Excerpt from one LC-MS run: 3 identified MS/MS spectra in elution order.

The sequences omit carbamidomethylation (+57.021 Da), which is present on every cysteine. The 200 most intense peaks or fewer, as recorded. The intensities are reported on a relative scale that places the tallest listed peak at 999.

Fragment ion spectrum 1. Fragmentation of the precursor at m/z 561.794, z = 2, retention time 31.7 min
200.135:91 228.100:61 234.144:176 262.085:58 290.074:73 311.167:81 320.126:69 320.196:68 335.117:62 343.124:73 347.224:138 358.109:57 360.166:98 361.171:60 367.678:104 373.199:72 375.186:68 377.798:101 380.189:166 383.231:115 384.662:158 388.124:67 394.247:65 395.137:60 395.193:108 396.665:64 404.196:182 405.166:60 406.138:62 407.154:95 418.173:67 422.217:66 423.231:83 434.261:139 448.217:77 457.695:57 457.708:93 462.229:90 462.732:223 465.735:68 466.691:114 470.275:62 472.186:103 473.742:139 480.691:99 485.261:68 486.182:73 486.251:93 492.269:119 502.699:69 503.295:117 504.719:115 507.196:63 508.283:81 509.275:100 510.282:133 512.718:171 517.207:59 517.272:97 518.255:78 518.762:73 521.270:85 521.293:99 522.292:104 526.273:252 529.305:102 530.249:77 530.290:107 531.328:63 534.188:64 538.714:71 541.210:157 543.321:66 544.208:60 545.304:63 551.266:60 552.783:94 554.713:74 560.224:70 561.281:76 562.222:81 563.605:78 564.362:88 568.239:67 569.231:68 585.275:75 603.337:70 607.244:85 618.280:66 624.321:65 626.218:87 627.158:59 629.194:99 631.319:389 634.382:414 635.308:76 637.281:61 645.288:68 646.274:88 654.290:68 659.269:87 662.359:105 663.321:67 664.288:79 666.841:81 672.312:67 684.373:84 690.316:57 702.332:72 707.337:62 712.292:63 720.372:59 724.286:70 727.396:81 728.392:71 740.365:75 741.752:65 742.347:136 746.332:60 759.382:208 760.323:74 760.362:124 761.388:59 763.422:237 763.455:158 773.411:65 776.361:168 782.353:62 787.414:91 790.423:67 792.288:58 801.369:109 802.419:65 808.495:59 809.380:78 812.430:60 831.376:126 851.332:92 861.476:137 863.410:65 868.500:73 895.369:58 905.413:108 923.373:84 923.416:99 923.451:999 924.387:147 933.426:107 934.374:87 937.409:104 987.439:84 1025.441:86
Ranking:
1. AKCELSSLSK (0.99)
Peak assignments: 234.144 y2, 347.224 y3, 360.166 b3, 375.186 int. SSLS, 418.173 int. KCE, 434.261 y4, 462.229 y8++, 472.186 b4-NH3, 517.272 y9-H2O++, 521.293 y5, 526.273 y9++, 552.783 parent-H2O++, 585.275 b5-NH3, 634.382 y6, 672.312 b6-NH3, 763.422 y7, 776.361 b7, 923.451 y8

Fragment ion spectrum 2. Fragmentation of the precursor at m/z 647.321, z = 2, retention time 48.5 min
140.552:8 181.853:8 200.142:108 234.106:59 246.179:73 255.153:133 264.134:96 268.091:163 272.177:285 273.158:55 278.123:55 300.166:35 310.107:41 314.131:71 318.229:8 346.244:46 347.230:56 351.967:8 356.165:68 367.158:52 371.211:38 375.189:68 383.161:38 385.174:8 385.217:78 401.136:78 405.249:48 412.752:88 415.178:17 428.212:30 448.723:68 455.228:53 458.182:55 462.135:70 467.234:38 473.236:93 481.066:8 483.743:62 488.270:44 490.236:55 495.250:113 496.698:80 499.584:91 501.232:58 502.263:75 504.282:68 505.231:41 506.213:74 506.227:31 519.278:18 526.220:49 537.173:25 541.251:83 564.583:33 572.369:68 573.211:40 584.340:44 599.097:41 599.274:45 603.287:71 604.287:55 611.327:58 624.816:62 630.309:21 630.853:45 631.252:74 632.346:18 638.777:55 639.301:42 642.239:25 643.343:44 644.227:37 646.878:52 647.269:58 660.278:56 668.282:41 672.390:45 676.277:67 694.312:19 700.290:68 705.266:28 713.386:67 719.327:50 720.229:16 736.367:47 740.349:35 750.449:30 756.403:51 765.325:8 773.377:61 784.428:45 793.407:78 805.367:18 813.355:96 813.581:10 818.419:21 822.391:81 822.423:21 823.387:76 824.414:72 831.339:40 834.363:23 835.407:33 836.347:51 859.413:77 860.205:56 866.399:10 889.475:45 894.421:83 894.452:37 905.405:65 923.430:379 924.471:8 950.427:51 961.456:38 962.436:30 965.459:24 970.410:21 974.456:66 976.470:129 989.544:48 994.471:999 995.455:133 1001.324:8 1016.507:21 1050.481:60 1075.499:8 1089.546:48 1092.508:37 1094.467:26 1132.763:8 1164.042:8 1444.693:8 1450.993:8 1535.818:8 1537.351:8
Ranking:
1. WLATSSEDGTVK (0.90)
Peak assignments: 246.179 y2, 272.177 a2, 300.166 b2, 347.230 y3, 371.211 b3, 519.278 y5, 630.309 y6-H2O, 805.367 y8-NH3, 822.391 y8, 823.387 y8 isotope, 905.405 y9-H2O, 923.430 y9, 976.470 y10-H2O, 994.471 y10, 1089.546 y11-H2O

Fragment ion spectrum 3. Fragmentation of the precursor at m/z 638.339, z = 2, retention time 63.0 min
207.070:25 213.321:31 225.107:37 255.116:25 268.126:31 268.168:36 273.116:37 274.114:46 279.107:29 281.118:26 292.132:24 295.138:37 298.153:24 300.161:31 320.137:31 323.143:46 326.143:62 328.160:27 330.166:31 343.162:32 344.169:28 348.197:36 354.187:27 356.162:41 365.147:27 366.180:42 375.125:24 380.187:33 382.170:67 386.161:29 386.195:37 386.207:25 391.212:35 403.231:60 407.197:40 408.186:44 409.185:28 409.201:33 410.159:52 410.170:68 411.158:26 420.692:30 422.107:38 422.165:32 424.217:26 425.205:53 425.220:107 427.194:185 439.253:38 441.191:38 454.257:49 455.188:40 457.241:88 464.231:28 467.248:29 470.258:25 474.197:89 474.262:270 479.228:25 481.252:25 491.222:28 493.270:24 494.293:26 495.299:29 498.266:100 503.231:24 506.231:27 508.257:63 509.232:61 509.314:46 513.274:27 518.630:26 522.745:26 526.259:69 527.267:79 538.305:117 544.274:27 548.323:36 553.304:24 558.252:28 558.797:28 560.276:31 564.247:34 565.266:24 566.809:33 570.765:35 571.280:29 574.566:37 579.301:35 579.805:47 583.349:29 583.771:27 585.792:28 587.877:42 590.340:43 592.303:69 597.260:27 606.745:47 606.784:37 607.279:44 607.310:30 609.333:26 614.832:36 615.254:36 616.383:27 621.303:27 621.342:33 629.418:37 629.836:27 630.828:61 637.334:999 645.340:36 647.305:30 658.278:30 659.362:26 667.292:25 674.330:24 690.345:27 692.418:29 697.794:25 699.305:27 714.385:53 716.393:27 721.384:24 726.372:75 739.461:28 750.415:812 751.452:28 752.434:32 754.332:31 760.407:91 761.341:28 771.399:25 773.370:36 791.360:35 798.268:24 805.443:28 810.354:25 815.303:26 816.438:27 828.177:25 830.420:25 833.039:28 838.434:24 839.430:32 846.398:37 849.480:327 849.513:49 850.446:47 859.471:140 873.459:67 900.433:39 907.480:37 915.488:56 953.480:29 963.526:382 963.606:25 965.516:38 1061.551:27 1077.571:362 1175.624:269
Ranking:
1. TPNNVIYALDR (0.99)
Peak assignments: 273.116 y2-NH3, 295.138 b3-H2O, 328.160 int. NNV, 386.207 y3-NH3, 403.231 y3, 410.170 b4-NH3, 427.194 b4, 457.241 y4-NH3, 498.266 a5, 508.257 b5-H2O, 509.232 b5-NH3, 526.259 b5, 579.301 y10-NH3++, 579.805 y10-NH3++ isotope, 621.342 b6-H2O, 750.415 y6, 849.480 y7, 963.526 y8, 1077.571 y9

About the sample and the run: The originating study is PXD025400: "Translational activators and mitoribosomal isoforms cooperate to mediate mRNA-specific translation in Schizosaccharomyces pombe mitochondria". This sample is of Schizosaccharomyces pombe 927 origin. Proteolytic enzyme: trypsin. The spectra were recorded on timsTOF Pro.